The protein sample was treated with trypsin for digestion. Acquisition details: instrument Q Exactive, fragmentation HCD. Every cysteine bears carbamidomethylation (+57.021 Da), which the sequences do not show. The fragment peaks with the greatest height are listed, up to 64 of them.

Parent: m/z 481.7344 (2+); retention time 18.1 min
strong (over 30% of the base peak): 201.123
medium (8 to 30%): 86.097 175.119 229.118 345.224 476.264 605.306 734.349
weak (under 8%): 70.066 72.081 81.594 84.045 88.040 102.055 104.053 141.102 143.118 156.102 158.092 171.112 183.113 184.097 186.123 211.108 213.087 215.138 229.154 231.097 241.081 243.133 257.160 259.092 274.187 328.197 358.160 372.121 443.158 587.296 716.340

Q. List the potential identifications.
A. DLEEMAVR
Match probability: 99%
Runners-up: none

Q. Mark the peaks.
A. 72.081 imm(V) | 84.045 imm(E-H2O) | 86.097 imm(L/I) | 88.040 a1 | 102.055 imm(E) | 104.053 imm(M) | 143.118 AV-CO internal | 158.092 y1-NH3 | 171.112 AV internal | 175.119 y1 | 201.123 a2 | 211.108 b2-H2O | 215.138 LE-CO internal | 229.118 b2 | 231.097 EE-CO internal | 241.081 EE-H2O internal | 243.133 LE internal | 257.160 y2-NH3 | 259.092 EE internal | 274.187 y2 | 328.197 y3-NH3 | 345.224 y3 | 358.160 b3 | 476.264 y4 | 587.296 y5-H2O | 605.306 y5 | 716.340 y6-H2O | 734.349 y6

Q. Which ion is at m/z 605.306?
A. m/z 605.306 = y5; the last 5 residues (EMAVR), charge 1+.

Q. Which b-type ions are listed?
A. b2 and b3.